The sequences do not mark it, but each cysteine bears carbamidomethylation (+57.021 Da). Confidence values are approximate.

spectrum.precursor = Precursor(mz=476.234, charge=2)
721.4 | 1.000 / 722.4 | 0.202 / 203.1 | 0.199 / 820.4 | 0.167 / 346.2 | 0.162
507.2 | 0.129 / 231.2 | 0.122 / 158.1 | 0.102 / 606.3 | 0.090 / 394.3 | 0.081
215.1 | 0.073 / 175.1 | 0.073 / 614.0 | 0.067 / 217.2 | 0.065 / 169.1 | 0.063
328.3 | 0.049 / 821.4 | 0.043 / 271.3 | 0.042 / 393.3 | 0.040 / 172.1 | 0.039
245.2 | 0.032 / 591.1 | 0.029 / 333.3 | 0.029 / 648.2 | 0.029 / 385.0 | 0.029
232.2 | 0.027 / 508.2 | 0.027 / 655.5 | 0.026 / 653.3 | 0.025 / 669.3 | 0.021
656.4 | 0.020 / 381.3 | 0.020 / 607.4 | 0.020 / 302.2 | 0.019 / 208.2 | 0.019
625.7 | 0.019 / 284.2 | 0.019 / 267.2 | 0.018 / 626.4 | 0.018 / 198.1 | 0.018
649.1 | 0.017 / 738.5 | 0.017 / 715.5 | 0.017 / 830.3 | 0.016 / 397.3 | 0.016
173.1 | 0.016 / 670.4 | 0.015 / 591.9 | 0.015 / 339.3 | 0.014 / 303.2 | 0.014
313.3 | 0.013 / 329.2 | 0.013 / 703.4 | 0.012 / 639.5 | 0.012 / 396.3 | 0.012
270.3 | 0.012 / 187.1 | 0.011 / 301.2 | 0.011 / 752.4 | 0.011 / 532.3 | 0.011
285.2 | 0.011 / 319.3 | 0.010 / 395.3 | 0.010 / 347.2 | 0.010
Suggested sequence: MVDVSSWK
Estimated confidence: 99%
Modifications: none | Molecular formula: C42H66N10O13S | Share of listed intensity explained: 62% | Bond coverage: 5 of 7 | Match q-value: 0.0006 | Order not fixed by the main ion series: W7-K8
Fragment matches: 203.1 is a2, 231.2 is b2, 328.3 is b3-H2O, 333.3 is y2, 346.2 is b3, 507.2 is y4, 508.2 is y4 isotope, 606.3 is y5, 607.4 is y5 isotope, 721.4 is y6, 722.4 is y6 isotope, 820.4 is y7, 821.4 is y7 isotope

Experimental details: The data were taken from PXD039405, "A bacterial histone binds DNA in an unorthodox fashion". Proteins were digested with trypsin. The method of fragmentation was CID. The fragment scans are low resolution (about ±0.5 m/z).